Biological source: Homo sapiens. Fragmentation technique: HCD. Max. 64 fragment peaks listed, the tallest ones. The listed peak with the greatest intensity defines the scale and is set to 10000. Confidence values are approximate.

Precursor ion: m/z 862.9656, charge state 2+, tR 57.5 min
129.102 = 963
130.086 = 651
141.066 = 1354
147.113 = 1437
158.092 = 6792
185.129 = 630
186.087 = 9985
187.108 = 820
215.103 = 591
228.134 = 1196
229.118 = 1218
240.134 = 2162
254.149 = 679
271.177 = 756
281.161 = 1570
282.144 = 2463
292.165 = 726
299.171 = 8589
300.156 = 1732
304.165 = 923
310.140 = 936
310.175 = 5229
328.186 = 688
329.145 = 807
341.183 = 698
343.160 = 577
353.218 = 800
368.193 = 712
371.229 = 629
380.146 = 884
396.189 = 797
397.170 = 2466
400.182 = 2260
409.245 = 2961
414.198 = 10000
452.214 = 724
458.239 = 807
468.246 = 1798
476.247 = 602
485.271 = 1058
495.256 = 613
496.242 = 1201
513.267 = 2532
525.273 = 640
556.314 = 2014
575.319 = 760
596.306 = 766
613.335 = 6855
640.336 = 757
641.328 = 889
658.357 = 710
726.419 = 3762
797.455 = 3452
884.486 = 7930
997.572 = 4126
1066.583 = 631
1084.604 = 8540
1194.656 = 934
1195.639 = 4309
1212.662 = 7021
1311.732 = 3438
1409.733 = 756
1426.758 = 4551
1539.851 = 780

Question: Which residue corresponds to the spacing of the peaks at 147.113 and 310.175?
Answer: The match is tyrosine (Y): gap 163.062, residue mass 163.063.

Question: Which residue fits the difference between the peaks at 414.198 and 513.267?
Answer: Between the peaks lies a gap of 99.069, matching valine (V), for which the residue mass is 99.068.

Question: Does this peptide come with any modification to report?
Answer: Modifications to report: none.

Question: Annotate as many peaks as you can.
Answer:
mz,ion
147.113,y1 +K
310.175,y2 +Y
409.245,y3 +V
556.314,y4 +F
613.335,y5 +G
726.419,y6 +L
797.455,y7 +A
884.486,y8 +S
997.572,y9 +L
1084.604,y10 +S
1212.662,y11 +Q
1311.732,y12 +V
1426.758,y13 +D
1539.851,y14 +L
186.087,b2 +NA
299.171,b3 +L
414.198,b4 +D
513.267,b5 +V
641.328,b6 +Q
129.102,y1-H2O
130.086,y1-NH3
292.165,y2-H2O
596.306,y5-NH3
1194.656,y11-H2O
1195.639,y11-NH3
1409.733,y13-NH3
281.161,b3-H2O
282.144,b3-NH3
396.189,b4-H2O
397.170,b4-NH3
495.256,b5-H2O
496.242,b5-NH3
158.092,a2
271.177,a3
485.271,a5
185.129,int(AL)
187.108,int(DV-CO)
215.103,int(DV)
228.134,int(VQ)
229.118,int(LD)
300.156,int(ALD)
304.165,int(GFV)
328.186,int(LDV)
343.160,int(DVQ)

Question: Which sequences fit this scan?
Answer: NALDVQSLSALGFVYK
Conf.: 0.99

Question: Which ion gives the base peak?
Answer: m/z 414.198 represents b4, namely the first 4 residues (NALD), charge 1+.